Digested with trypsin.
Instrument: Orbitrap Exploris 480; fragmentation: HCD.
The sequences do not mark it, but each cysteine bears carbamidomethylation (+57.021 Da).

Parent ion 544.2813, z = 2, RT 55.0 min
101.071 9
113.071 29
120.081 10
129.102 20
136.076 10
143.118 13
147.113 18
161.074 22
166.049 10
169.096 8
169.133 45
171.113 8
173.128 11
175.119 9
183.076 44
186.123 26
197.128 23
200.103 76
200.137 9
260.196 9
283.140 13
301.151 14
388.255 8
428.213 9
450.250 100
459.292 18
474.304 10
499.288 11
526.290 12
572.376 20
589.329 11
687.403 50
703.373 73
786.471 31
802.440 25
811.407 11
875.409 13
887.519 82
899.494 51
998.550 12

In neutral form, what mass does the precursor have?
The neutral mass is 1086.548 Da, from (m/z − 1.00728) × 2.

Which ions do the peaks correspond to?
[(161.074, "a2"), (175.119, "y1"), (428.213, "int VNDV"), (450.250, "y8²⁺"), (474.304, "y4"), (589.329, "y5"), (703.373, "y6"), (802.440, "y7"), (899.494, "y8")]

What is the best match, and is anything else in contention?
GMPVNDVISR
Estimated confidence: very strong
Likely interfering peptide: AQTVDLAQIK (2+, m/z 543.81): y1 147.113, b2 200.103, y2 260.196, b3 301.151, y3 388.255, y4 459.292, y5 572.376, y6 687.403, y7 786.471, y8 887.519